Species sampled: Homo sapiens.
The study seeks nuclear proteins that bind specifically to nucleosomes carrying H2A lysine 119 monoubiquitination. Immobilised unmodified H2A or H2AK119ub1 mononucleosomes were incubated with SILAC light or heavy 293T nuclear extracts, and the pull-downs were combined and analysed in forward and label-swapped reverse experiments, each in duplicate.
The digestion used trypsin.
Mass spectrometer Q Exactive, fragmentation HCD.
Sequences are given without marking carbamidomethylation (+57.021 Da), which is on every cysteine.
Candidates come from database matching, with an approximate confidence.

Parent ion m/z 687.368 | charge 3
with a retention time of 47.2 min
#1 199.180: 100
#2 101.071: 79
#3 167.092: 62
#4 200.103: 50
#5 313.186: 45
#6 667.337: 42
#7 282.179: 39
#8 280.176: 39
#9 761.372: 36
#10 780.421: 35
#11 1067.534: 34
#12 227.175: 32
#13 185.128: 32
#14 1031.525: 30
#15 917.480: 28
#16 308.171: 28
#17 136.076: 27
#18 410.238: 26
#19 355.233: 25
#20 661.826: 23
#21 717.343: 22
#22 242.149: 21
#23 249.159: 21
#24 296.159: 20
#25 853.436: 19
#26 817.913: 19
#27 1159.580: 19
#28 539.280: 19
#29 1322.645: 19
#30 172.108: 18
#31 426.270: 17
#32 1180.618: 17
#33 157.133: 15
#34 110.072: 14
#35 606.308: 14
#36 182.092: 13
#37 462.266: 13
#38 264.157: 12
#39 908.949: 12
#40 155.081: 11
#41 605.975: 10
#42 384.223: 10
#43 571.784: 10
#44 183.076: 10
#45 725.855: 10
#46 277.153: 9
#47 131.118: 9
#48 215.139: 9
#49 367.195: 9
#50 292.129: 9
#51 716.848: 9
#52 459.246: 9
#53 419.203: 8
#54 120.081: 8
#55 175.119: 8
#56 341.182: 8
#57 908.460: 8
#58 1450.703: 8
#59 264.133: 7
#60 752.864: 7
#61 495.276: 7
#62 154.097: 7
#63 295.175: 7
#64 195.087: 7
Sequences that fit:
  LLQALAQYQNHLQEQPR[+10.0083]	99%
Chemical formula: C84[13C]6H144N24[15N]4O27 | Calculated mass: 2059.0838 Da | Backbone bonds with an ion: 15 of 16 | From protein: Myb-binding protein 1A (MYBBP1A, Q9BQG0) | Residues: 162-178 | Protein's organism: Homo sapiens | Measured neutral mass: 2059.082 Da
What each peak is: y1 185.128 | y2 282.179 | y3 410.238 | y4 539.280 | y5 667.337 | y6 780.421 | y7 917.480 | y7++ 459.246 | y8 1031.525 | y9 1159.580 | y10 1322.645 | y10++ 661.826 | y11 1450.703 | y11++ 725.855 | y12++ 761.372 | y13++ 817.913 | y14++ 853.436 | b2 227.175 | b3 355.233 | b4 426.270 | y9-NH3++ 571.784 | y11-H2O++ 716.848 | y11-NH3++ 717.343 | y12-NH3++ 752.864 | y15-H2O++ 908.460 | y15-NH3++ 908.949 | a2 199.180 | QA-CO internal 172.108 | QA internal 200.103 | LQ internal 242.149 | QY-CO internal 264.133 | QY internal 292.129 | LQA internal 313.186 | QALA internal 384.223 | immonium Q 101.071 | immonium H 110.072 | immonium Y 136.076